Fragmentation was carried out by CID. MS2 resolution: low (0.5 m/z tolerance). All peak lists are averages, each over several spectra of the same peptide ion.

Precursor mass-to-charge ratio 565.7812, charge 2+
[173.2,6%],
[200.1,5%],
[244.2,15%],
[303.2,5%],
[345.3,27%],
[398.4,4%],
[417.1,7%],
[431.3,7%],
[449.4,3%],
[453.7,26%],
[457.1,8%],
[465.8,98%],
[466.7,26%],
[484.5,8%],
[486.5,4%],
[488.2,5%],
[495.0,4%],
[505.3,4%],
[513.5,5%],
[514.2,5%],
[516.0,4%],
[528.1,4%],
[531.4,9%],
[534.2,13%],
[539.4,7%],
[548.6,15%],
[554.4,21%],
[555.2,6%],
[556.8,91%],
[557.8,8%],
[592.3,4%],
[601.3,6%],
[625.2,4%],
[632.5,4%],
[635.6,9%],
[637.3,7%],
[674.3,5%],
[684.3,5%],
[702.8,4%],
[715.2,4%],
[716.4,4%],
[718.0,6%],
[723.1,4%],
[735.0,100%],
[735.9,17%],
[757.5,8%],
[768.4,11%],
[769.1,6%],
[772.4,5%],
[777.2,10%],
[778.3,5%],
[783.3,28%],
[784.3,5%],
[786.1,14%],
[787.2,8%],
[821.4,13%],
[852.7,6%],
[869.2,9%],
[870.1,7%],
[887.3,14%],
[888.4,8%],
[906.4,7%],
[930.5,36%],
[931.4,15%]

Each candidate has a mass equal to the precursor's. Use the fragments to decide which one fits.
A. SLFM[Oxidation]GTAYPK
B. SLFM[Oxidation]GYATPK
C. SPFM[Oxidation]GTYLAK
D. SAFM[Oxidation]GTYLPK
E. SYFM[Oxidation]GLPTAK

Answer B: SLFM[Oxidation]GYATPK.

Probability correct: 99%
Explained peaks:
- a(2), 173.2
- y(2), 244.2
- y(3), 345.3
- y(8)++, 465.8
- b(5)-H2O, 534.2
- precursor-H2O++, 556.8
- b(6), 715.2
- b(7)-H2O, 768.4
- y(7), 783.3
- y(7) iso1, 784.3
- b(7), 786.1
- b(7) iso1, 787.2
- b(8), 887.3
- b(8) iso1, 888.4
- y(8), 930.5
- y(8) iso1, 931.4